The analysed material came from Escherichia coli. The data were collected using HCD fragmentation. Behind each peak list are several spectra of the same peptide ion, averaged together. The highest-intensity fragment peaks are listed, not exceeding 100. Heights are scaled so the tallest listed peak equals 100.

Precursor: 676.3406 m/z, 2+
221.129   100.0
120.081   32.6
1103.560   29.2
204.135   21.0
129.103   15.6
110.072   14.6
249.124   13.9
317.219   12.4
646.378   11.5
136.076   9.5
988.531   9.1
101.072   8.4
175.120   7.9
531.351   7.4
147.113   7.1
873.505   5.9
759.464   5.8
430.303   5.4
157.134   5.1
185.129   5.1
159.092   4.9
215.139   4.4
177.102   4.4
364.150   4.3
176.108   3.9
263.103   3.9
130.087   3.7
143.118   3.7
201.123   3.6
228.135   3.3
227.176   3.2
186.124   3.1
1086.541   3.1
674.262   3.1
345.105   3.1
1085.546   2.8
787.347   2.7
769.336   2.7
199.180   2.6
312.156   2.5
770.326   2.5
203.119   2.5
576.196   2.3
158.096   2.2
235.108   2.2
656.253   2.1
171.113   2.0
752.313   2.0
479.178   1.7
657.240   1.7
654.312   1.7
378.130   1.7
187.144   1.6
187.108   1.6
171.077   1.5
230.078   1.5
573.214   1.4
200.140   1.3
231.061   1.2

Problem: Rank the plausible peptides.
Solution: TFDDNLDTLLGK (99%)

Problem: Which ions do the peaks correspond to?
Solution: a2 = 221.129, Imm-F = 120.081, y10 = 1103.560, y2 = 204.135, y1-H2O = 129.103, b2 = 249.124, y3 = 317.219, y6 = 646.378, y9 = 988.531, y5 = 531.351, y1 = 147.113, y8 = 873.505, y7 = 759.464, y4 = 430.303, int. TL = 215.139, b3 = 364.150, int. FD = 263.103, y1-NH3 = 130.087, int. LG-CO = 143.118, int. NL = 228.135, int. LL = 227.176, y2-H2O = 186.124, y10-NH3 = 1086.541, int. DDN = 345.105, y10-H2O = 1085.546, int. LL-CO = 199.180, b5-NH3 = 576.196, int. FD-CO = 235.108, int. LG = 171.113, b4 = 479.178, int. FDD = 378.130, int. TL-CO = 187.144, y2-NH3 = 187.108, int. DN = 230.078, int. NL-CO = 200.140, int. DD = 231.061